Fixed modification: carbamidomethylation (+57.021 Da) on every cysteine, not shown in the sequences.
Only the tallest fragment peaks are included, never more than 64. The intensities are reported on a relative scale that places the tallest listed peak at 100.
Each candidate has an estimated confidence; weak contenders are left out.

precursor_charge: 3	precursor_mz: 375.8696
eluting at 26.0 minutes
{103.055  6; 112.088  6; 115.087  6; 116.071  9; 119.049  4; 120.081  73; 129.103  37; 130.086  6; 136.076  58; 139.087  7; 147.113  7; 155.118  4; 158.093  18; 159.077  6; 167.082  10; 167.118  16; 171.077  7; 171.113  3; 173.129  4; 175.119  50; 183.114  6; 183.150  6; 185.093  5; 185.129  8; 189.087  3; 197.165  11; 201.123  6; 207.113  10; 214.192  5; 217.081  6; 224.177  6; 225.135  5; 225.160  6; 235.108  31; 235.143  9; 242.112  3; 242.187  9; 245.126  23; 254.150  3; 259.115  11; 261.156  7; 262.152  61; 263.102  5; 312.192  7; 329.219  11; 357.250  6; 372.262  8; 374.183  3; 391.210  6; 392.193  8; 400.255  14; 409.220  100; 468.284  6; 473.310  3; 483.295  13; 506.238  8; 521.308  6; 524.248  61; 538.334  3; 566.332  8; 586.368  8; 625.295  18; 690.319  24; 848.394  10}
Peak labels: y1 +R 175.119 | y2 +S 262.152 | y3 +F 409.220 | y4 +D 524.248 | y5 +T 625.295 | b2 +KL 242.187 | b3 +S 329.219 | b4 +A 400.255 | y1-NH3 158.093 | y2-NH3 245.126 | y3-H2O 391.210 | y3-NH3 392.193 | y4-H2O 506.238 | b2-H2O 224.177 | b2-NH3 225.160 | b3-NH3 312.192 | b5-H2O 483.295 | a2 214.192 | a4 372.262 | int SA 159.077 | int LS-CO 173.129 | int LS-H2O 183.114 | int TD-CO 189.087 | int LS 201.123 | int FS-CO 207.113 | int TD 217.081 | int FS 235.108 | int DF 263.102 | imm(R-NH3) 112.088 | imm(F) 120.081
Shortlist: {"KLSATTDFSR": "confident"}
Modified residues: none
Chemical formula: C48H80N14O17
Precursor mass error: +3.9 ppm
Matched intensity: 64%

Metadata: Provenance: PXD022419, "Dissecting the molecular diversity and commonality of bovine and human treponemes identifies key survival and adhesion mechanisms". Sample conditions: material: cell pellet. Enzyme: trypsin. The mass spectrometer used for acquisition was Q Exactive.